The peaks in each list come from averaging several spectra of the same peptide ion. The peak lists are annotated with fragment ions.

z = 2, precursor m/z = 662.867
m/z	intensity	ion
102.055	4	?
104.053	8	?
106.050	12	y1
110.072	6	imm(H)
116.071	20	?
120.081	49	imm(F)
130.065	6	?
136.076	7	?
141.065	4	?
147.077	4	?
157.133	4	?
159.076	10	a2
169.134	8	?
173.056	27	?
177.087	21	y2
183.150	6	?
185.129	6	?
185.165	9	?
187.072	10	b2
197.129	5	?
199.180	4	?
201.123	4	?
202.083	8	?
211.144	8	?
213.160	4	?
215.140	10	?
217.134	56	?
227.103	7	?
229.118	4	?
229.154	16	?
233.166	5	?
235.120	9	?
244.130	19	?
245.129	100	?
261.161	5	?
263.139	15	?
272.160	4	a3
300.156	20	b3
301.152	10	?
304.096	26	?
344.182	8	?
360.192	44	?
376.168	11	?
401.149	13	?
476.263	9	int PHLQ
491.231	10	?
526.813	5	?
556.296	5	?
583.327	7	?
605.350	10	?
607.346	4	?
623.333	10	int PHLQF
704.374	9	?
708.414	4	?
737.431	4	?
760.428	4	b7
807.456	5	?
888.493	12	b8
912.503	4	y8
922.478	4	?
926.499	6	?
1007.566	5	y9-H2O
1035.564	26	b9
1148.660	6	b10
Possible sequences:
1) ADLLPHLQFLAS - high
Modifications: none
Chemical formula: C62H97N15O17
Share of listed intensity explained: 27%
Protein: GTPase Era (era, P06616)
Location: 133-144
Order not fixed by the main ion series: A1-D2, P5-L7

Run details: This one is from Escherichia coli. Peptides were fragmented with HCD.